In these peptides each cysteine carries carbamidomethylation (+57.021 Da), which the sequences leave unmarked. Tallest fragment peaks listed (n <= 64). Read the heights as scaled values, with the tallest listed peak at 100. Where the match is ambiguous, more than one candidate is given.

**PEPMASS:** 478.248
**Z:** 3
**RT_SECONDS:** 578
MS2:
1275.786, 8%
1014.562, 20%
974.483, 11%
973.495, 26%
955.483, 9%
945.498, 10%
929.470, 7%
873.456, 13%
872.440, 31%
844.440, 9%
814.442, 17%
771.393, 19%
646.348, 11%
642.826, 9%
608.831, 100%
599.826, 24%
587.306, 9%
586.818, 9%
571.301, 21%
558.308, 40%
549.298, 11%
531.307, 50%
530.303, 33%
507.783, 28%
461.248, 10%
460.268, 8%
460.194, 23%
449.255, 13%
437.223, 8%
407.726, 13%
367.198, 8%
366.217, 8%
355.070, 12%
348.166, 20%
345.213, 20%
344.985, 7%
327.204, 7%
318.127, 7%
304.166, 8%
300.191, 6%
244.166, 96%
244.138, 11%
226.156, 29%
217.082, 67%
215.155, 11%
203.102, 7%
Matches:
  SETTK[Lactyl]SRPETPK (75%)
  anything else (25%)
What each peak is: 203.102 (int(TT)) | 217.082 (b2) | 226.156 (y2-H2O) | 244.138 (int(SR)) | 244.166 (y2) | 318.127 (b3) | 327.204 (y3-H2O) | 345.213 (y3) | 407.726 (y7++) | 507.783 (y8++) | 549.298 (y9-H2O++) | 558.308 (y9++) | 599.826 (y10-H2O++) | 608.831 (y10++) | 814.442 (y7) | 1014.562 (y8)

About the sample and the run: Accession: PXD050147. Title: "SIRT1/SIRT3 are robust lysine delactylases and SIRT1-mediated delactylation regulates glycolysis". Taxon: Homo sapiens. Experimental condition: strain: HepG2; material: cells; health: hepatoblastoma; genotype: SIRT1 knockout; extract: lysine lactylation peptide enrichment (pan anti-Kla). Proteolysis: trypsin. Run on Q Exactive HF, fragmented with HCD.